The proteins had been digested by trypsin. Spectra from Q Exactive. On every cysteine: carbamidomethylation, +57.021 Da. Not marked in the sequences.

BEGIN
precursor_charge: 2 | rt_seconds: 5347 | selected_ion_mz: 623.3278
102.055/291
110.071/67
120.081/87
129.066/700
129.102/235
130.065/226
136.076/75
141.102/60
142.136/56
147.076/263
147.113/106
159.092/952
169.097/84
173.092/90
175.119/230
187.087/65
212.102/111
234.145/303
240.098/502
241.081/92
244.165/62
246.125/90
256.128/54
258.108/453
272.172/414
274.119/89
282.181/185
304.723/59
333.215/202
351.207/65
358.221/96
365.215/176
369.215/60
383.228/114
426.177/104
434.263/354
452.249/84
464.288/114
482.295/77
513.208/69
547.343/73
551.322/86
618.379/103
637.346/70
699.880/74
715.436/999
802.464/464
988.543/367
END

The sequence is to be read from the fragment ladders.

The precursor's neutral mass is 1244.641 Da, given m/z 623.3278 and charge 2+.

y series from the C-terminal end, starting value H2O + H+ (19.018):
y1 147.113: +128.095 = K
y2 234.145: +87.032 = S
y3 333.215: +99.070 = V
y4 434.263: +101.048 = T
y5 547.343: +113.080 = L/I
y6 618.379: +71.036 = A
y7 715.436: +97.057 = P
y8 802.464: +87.028 = S
y9 988.543: +186.079 = W
Last y ion to whole peptide (MH+): 257.11 = a gap (could be A + W, or E + Q, in either order)

Combined: [257.11]WSPALTVSK. These steps give only the mass of each gap. Leu and Ile weigh the same, so both are written L.

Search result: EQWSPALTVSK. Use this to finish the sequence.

- EQ: calculated 257.101, observed 257.11
Total: 1244.640 Da calculated, 1244.641 Da from the precursor.

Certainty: 0.99
What each peak is: 102.055 (a1) | 129.102 (y1-H2O) | 141.102 (int(PA-CO)) | 147.113 (y1) | 159.092 (imm W) | 169.097 (int(PA)) | 234.145 (y2) | 240.098 (b2-H2O) | 241.081 (b2-NH3) | 246.125 (int(WS-CO)) | 256.128 (int(SPA)) | 258.108 (b2) | 274.119 (int(WS)) | 282.181 (int(PAL)) | 333.215 (y3) | 358.221 (y7++) | 369.215 (int(SPAL)) | 383.228 (int(PALT)) | 426.177 (b3-H2O) | 434.263 (y4) | 482.295 (int(PALTV)) | 513.208 (b4-H2O) | 547.343 (y5) | 618.379 (y6) | 715.436 (y7) | 802.464 (y8) | 988.543 (y9)